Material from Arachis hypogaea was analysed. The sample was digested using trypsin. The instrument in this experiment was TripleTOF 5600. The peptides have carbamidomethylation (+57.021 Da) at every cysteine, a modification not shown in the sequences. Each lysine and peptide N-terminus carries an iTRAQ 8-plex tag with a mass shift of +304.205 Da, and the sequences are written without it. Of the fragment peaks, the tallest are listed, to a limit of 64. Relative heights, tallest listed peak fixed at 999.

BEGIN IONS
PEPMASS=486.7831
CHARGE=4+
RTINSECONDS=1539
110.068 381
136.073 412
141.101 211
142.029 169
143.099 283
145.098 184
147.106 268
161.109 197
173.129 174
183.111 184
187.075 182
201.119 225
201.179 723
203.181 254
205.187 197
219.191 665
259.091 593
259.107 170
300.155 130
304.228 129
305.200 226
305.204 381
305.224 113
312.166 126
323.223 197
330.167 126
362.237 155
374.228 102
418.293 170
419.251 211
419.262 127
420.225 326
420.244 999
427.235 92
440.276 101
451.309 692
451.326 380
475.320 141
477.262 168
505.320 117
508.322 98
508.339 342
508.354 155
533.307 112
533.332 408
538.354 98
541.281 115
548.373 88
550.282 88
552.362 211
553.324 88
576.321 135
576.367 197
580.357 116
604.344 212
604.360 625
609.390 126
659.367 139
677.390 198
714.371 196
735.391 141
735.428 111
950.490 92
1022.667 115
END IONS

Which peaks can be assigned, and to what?
451.326 (y1 +K), 508.339 (y2 +G), 609.390 (y3 +T), 305.200 (y3²⁺), 420.244 (b1 +D), 533.332 (b2 +L), 604.360 (b3 +A), 735.391 (b4 +M), 505.320 (a2), 576.367 (a3), 330.167 (internal EVT)

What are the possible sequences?
DLAMTGEVTLTGK
Certainty: 0.99

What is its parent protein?
Lon protease homolog, mitochondrial (Ahy_B09g096340, A0A444XK44), residues 910 to 922; number of other genes with the same peptide: 1.

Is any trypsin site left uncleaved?
Zero missed sites.